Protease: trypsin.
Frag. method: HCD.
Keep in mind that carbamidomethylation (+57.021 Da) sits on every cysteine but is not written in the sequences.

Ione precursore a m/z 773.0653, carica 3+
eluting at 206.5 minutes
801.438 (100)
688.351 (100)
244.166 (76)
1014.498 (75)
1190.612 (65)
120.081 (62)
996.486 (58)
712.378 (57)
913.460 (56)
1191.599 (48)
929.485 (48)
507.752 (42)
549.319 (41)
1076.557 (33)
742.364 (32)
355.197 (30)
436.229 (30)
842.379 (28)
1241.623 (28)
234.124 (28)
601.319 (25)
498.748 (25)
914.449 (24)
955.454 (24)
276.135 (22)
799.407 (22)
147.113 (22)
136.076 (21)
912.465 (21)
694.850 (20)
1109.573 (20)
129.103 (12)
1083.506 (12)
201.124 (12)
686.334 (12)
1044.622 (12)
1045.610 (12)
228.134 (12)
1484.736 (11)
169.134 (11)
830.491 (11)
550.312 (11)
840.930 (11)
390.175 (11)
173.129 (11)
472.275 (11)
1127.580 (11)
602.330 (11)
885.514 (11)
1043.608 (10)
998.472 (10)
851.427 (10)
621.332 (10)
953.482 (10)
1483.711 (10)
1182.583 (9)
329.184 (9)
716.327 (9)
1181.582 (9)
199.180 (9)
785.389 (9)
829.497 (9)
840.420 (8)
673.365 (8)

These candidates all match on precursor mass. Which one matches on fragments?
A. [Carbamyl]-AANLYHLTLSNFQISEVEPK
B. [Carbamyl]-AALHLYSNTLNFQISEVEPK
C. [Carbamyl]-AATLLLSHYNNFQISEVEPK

Option B, [Carbamyl]-AALHLYSNTLNFQISEVEPK. Count the b and y ions that match: 12 for A, 19 for B and 12 for C.

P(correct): 99%
Fragment matches: 147.113 = y1, 244.166 = y2, 472.275 = y4, 601.319 = y5, 688.351 = y6, 801.438 = y7, 929.485 = y8, 1076.557 = y9, 1190.612 = y10, 436.229 = b4, 549.319 = b5, 712.378 = b6, 799.407 = b7, 913.460 = b8, 1014.498 = b9, 507.752 = b9(2+), 1127.580 = b10, 1241.623 = b11, 694.850 = b12(2+), 129.103 = y1-H2O, 355.197 = y3-H2O, 912.465 = y8-NH3, 996.486 = b9-H2O, 498.748 = b9-H2O(2+), 1109.573 = b10-H2O, 686.334 = b12-NH3(2+), 914.449 = b16-H2O(2+), 173.129 = IS-CO internal, 201.124 = IS internal, 228.134 = LN internal, 276.135 = FQ internal, 390.175 = NFQ internal, 120.081 = Imm-F, 136.076 = Imm-Y